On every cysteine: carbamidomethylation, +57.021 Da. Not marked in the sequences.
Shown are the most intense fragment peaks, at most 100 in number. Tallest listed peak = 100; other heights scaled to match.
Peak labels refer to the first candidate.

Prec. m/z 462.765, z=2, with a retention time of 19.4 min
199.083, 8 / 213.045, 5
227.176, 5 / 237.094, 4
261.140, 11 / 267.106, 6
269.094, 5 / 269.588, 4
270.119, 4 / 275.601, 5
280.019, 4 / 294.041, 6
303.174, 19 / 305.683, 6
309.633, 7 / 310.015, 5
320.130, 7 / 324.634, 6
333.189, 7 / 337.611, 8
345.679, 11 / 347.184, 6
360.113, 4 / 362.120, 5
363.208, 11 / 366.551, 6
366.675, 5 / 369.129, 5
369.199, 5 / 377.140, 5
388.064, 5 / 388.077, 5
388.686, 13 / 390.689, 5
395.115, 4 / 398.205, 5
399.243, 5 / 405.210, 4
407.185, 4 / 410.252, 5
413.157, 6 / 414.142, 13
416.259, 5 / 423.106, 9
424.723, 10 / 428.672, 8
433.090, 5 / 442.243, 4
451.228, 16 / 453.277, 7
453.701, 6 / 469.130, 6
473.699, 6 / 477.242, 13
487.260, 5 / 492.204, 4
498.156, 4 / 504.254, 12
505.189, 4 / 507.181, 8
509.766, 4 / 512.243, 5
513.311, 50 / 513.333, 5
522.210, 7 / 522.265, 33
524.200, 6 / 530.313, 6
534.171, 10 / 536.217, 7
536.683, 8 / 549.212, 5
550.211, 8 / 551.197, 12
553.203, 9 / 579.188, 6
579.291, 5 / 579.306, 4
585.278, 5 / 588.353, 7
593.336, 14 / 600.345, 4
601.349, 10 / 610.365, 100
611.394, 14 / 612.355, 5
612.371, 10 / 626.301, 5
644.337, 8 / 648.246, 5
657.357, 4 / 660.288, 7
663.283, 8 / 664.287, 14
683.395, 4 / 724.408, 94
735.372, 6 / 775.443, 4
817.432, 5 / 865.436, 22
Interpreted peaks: 303.17 (y2), 416.26 (y3), 513.31 (y4), 610.37 (y5), 305.68 (y5++), 724.41 (y6), 593.34 (y5-NH3)
Candidate: TVNPPIQR
Match probability: 0.99
PTMs: none
Elemental formula: C40H69N13O12
Share of listed intensity explained: 30%
From protein: Cystathionine beta-lyase (CCNA_01491, A0A0H3C825)
Location: 20-27
Taxon: Caulobacter vibrioides
Residues whose order the peaks leave open: T1-V2, Q7-R8

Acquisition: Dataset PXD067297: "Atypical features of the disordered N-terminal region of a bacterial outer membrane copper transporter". The sample derives from Caulobacter vibrioides NA1000. Experimental condition: strain: NA1000; medium: PYE. Cleavage enzyme: trypsin. These spectra were measured on timsTOF Pro.